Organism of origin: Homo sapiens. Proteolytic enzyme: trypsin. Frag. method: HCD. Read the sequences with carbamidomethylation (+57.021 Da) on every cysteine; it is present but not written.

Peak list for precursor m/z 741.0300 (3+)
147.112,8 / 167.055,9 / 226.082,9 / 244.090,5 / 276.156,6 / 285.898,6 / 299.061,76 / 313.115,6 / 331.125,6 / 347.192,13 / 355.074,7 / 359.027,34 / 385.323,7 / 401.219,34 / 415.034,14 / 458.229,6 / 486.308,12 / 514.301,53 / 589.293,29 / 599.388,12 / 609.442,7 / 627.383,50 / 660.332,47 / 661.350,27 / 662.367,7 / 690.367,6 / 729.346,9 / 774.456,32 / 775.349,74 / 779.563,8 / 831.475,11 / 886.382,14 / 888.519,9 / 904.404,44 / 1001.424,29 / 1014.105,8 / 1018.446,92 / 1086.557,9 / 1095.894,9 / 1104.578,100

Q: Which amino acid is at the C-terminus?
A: Lysine, written K.

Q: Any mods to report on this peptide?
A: No modification to report.

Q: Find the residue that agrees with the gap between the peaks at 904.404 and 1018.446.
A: The residue matching the gap of 114.042 is asparagine (N), residue mass 114.043.

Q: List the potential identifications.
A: IPFGVIFGGTDVNEDANQAEK, 0.99

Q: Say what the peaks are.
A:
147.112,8 [y1] / 167.055,9 [?] / 226.082,9 [?] / 244.090,5 [?] / 276.156,6 [y2] / 285.898,6 [?] / 299.061,76 [?] / 313.115,6 [?] / 331.125,6 [internal-GGTD] / 347.192,13 [y3] / 355.074,7 [?] / 359.027,34 [?] / 385.323,7 [?] / 401.219,34 [internal-PFGV] / 415.034,14 [?] / 458.229,6 [y4-NH3] / 486.308,12 [a5] / 514.301,53 [b5] / 589.293,29 [y5] / 599.388,12 [a6] / 609.442,7 [?] / 627.383,50 [b6] / 660.332,47 [y6] / 661.350,27 [?] / 662.367,7 [?] / 690.367,6 [?] / 729.346,9 [?] / 774.456,32 [b7] / 775.349,74 [y7] / 779.563,8 [?] / 831.475,11 [b8] / 886.382,14 [y8-H2O] / 888.519,9 [?] / 904.404,44 [y8] / 1001.424,29 [y9-NH3] / 1014.105,8 [?] / 1018.446,92 [y9] / 1086.557,9 [b11-H2O] / 1095.894,9 [?] / 1104.578,100 [b11]

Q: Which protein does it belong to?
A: Glycosyltransferase 1 domain-containing protein 1 (GLT1D1, Q96MS3), residues 76 to 96.

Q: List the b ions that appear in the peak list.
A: b5, b6, b7, b8 and b11.

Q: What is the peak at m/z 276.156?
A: Ion: y2. m/z: 276.156. Corresponds to the last 2 residues (EK), charge 1+.